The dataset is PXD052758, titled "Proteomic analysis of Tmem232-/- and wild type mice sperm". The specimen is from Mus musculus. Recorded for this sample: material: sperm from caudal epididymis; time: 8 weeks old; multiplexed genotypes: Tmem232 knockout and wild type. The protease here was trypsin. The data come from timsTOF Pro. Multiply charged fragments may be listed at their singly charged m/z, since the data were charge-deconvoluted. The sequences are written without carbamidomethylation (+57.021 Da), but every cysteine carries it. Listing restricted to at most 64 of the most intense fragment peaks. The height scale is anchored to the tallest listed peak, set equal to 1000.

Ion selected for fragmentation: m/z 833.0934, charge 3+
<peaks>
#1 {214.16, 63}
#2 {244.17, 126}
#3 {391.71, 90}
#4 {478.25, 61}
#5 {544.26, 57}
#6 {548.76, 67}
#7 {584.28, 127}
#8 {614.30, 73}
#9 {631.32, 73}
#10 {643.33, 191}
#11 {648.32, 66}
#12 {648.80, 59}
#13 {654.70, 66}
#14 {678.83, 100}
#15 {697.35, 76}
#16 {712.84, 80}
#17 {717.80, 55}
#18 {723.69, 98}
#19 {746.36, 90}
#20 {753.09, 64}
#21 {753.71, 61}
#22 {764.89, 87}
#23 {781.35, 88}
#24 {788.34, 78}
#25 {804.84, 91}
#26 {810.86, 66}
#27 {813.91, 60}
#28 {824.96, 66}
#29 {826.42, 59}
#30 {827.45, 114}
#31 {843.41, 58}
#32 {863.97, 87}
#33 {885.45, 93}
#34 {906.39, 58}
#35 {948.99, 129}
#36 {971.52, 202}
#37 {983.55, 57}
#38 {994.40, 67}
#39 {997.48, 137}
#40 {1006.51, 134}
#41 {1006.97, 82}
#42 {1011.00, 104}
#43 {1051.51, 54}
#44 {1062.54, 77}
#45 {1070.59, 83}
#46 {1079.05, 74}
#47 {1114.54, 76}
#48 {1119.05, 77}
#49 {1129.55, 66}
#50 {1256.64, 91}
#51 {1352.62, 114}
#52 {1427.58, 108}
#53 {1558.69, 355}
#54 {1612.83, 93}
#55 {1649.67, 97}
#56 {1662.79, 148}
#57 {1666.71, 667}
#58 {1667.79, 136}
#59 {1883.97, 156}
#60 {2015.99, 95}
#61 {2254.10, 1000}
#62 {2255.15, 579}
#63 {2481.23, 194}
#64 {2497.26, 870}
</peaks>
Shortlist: {"IEPHHTAVLGEGDAVQLENKDPK": "high"}
Mods: none
Chemical formula: C108H173N31O37
Error: -1.0 ppm
Intensity explained: 49%
Observed mass: 2496.258 Da
Peak annotations:
<peaks>
#1 {214.16, 63} "?"
#2 {244.17, 126} "y2"
#3 {391.71, 90} "?"
#4 {478.25, 61} "?"
#5 {544.26, 57} "int PHHTA"
#6 {548.76, 67} "?"
#7 {584.28, 127} "?"
#8 {614.30, 73} "b5"
#9 {631.32, 73} "?"
#10 {643.33, 191} "int PHHTAV"
#11 {648.32, 66} "?"
#12 {648.80, 59} "?"
#13 {654.70, 66} "?"
#14 {678.83, 100} "b13^2"
#15 {697.35, 76} "b6-18"
#16 {712.84, 80} "y13-18^2"
#17 {717.80, 55} "?"
#18 {723.69, 98} "?"
#19 {746.36, 90} "?"
#20 {753.09, 64} "?"
#21 {753.71, 61} "?"
#22 {764.89, 87} "?"
#23 {781.35, 88} "?"
#24 {788.34, 78} "?"
#25 {804.84, 91} "?"
#26 {810.86, 66} "?"
#27 {813.91, 60} "?"
#28 {824.96, 66} "?"
#29 {826.42, 59} "y7-17"
#30 {827.45, 114} "?"
#31 {843.41, 58} "?"
#32 {863.97, 87} "?"
#33 {885.45, 93} "b8"
#34 {906.39, 58} "?"
#35 {948.99, 129} "b18^2"
#36 {971.52, 202} "y8"
#37 {983.55, 57} "?"
#38 {994.40, 67} "?"
#39 {997.48, 137} "b19-17^2"
#40 {1006.51, 134} "?"
#41 {1006.97, 82} "?"
#42 {1011.00, 104} "y19^2"
#43 {1051.51, 54} "?"
#44 {1062.54, 77} "?"
#45 {1070.59, 83} "y9"
#46 {1079.05, 74} "?"
#47 {1114.54, 76} "?"
#48 {1119.05, 77} "b21-17^2"
#49 {1129.55, 66} "?"
#50 {1256.64, 91} "y11"
#51 {1352.62, 114} "?"
#52 {1427.58, 108} "?"
#53 {1558.69, 355} "?"
#54 {1612.83, 93} "y15"
#55 {1649.67, 97} "?"
#56 {1662.79, 148} "?"
#57 {1666.71, 667} "?"
#58 {1667.79, 136} "?"
#59 {1883.97, 156} "y18"
#60 {2015.99, 95} "?"
#61 {2254.10, 1000} "b21"
#62 {2255.15, 579} "y21"
#63 {2481.23, 194} "?"
#64 {2497.26, 870} "prec"
</peaks>